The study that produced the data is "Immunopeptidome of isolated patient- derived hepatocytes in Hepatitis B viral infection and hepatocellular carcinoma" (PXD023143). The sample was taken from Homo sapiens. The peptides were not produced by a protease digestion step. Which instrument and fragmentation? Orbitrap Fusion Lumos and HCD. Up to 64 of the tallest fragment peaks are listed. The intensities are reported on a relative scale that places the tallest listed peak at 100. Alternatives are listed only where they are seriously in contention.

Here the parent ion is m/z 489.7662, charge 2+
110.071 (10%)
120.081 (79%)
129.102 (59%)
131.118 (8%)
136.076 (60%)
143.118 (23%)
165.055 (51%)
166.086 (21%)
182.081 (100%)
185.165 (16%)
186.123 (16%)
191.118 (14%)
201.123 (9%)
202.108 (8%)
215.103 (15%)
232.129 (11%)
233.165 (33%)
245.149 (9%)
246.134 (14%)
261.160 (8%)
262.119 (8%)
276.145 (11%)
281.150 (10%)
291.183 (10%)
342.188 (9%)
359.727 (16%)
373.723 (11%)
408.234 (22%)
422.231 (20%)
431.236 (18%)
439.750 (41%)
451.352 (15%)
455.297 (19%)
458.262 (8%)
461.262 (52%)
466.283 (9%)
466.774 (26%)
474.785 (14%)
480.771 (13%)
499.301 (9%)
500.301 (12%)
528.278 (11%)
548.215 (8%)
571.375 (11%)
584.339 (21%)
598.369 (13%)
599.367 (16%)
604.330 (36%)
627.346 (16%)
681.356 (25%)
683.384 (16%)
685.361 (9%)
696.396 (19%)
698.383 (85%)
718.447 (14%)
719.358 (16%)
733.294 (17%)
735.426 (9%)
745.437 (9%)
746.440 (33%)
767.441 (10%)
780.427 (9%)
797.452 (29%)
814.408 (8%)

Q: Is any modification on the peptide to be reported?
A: Negative.

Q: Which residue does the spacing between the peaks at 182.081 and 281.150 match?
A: It works out to 99.069, which fits valine (V) (residue mass 99.068).

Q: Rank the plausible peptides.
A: GLKGVENVY
Assignment confidence: 0.90
Lower-ranked matches: KVQVNEVY - 0.10
More than one sequence is compatible with the scan.

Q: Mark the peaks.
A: y1 (182.081), y2 (281.150), b5 (455.297), b6 (584.339), b7 (698.383), b8 (797.452), b7-NH3 (681.356), b8-NH3 (780.427), a2 (143.118), imm Y (136.076)

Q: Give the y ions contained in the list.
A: y1 and y2.

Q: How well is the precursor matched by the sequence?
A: Theoretical m/z = 489.7664, thus error = -0.4 ppm.

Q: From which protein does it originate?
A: Vacuolar protein sorting-associated protein 45 (VPS45, Q9NRW7), residues 455 to 463.

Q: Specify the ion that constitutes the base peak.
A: m/z 182.081 is due to y1, that is, the last residue (Y), charge 1+.